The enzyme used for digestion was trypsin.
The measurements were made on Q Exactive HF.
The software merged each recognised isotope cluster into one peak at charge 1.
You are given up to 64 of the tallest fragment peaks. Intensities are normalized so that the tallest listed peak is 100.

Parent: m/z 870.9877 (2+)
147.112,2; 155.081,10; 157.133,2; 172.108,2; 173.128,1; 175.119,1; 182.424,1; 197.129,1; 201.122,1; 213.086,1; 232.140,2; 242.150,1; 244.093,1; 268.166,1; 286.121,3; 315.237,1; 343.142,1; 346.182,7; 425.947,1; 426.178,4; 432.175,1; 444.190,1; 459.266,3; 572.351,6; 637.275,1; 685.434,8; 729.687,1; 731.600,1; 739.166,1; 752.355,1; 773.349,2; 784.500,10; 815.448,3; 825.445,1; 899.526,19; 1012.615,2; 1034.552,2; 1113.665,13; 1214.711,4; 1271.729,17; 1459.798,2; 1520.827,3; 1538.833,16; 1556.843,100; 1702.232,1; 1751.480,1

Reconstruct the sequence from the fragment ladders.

Since the precursor at m/z 870.9877 has charge 2+, its neutral mass is 1739.961 Da.

y ions read from the C-terminal end; the starting point is water plus a proton (19.018):
y1 175.119: +156.101 = R
y2 232.140: +57.021 = G
y3 346.182: +114.042 = N
y4 459.266: +113.084 = L/I
y5 572.351: +113.085 = L/I
y6 685.434: +113.083 = L/I
y7 784.500: +99.066 = V
y8 899.526: +115.026 = D
y9 1012.615: +113.089 = L/I
y10 1113.665: +101.050 = T
y11 1214.711: +101.046 = T
y12 1271.729: +57.018 = G
y14 1459.798: +188.069 = a gap consistent with G + M, or S + T
y15 1556.843: +97.045 = P
Last y ion to whole peptide (MH+): 184.13 = a gap consistent with A + L/I

The steps fix [gap 184.13]P[gap 188.069]GTTLDVLLLNGR, where a mass stands for residues that they leave open. Each L may be isoleucine.

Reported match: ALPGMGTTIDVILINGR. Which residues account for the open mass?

AL weighs 184.121, for the gap of 184.13.
GM weighs 188.062, for the gap of 188.069.
Total: 1739.960 Da calculated, 1739.961 Da from the precursor.

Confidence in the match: confident, 99%
Labelled peaks: 155.081 int. PG, 157.133 a2, 175.119 y1, 232.140 y2, 268.166 int. LPG, 286.121 int. PGM, 343.142 int. PGMG, 346.182 y3, 444.190 int. PGMGT, 459.266 y4, 572.351 y5, 685.434 y6, 784.500 y7, 899.526 y8, 1012.615 y9, 1113.665 y10, 1214.711 y11, 1271.729 y12, 1459.798 y14, 1538.833 y15-H2O, 1556.843 y15